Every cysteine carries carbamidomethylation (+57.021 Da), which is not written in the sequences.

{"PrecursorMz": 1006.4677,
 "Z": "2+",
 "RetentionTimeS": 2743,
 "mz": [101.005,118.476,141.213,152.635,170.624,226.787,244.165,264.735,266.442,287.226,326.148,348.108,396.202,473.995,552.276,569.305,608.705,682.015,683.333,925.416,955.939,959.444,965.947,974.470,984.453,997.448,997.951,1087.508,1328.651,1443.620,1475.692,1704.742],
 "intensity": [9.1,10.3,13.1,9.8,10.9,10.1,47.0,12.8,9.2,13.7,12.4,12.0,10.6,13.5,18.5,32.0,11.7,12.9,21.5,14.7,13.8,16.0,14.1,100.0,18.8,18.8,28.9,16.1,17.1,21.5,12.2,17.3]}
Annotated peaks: 244.165 -> y2, 569.305 -> y5, 683.333 -> y6, 959.444 -> y8, 1087.508 -> y9, 1328.651 -> y11, 1475.692 -> y12, 955.939 -> y16++, 925.416 -> b8, 1443.620 -> b12, 552.276 -> y5-NH3, 974.470 -> parent-CH4SO++, 997.448 -> parent-H2O++, 997.951 -> parent-NH3++
Sequences that fit:
- TPNSHM(ox)LQQFENPNNPK	probable, 90%
Chemical formula: C85H130N26O29S | Calculated mass: 2010.9218 Da | Bonds covered: 8 of 16 | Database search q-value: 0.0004 | From protein: Tryptophan synthase beta chain-like PALP domain-containing protein (AXG93_2543s1100, A0A176VML6) | Protein positions: 198-214 | Precursor neutral mass: 2010.921 Da | Order not fixed by the main ion series: P2-H5, L7-Q8, F10-E11, P13-N15, P16-K17

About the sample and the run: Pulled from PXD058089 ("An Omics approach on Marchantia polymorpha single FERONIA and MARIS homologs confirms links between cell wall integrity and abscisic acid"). Organism of origin: Marchantia polymorpha. Sample details: run type: fraction series; material: thallus with rhizoids; pooled conditions: Tak-1, Tak-2, Mpfer-1, Mpmri-1; extract: strong cation exchange fractionation; fraction: SCX fraction 8. The enzyme used for digestion was trypsin. Instrument used: Q Exactive Plus. Fragmentation used: HCD.